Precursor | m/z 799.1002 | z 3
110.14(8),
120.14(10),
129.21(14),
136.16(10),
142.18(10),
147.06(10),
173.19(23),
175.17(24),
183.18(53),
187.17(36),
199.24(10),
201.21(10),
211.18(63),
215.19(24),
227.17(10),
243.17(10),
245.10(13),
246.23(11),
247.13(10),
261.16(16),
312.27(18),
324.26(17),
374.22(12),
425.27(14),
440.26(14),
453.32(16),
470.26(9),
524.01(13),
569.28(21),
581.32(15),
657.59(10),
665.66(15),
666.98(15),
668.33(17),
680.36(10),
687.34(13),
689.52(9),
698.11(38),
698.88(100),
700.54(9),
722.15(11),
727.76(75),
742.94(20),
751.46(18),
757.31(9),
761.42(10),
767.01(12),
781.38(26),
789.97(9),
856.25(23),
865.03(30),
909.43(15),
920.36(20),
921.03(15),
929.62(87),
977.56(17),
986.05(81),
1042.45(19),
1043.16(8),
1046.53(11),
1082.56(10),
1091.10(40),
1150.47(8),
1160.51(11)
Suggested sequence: ITPLIEQVQNVNHQLVEQHR (99%)
Elemental formula: C104H171N33O32
Error: +0.8 ppm
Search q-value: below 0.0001
Measured neutral mass: 2394.279 Da
Order not fixed by the main ion series: I1-T2, P3-L4, E6-V8, N10-V11, Q18-H19
Fragment annotation: 110.14 -> immonium H | 175.17 -> y1 | 187.17 -> a2 | 215.19 -> b2 | 312.27 -> y2 or b3 | 425.27 -> b4 | 440.26 -> y3 | 524.01 -> y8++ | 569.28 -> y4 | 668.33 -> y5 | 687.34 -> y11++ | 727.76 -> y18+++ | 751.46 -> y12++ | 781.38 -> y6 | 909.43 -> y7 | 929.62 -> y15++ | 986.05 -> y16++ | 1046.53 -> y8 | 1091.10 -> y18++ | 1160.51 -> y9

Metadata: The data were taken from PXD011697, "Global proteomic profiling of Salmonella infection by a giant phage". Source organism: Salmonella phage SPN3US. Sample conditions: material: cells; medium: M9CA medium with glucose. Protease used: trypsin. Mass spectrometer: Orbitrap Fusion Lumos. Fragment tolerance: 0.5 m/z.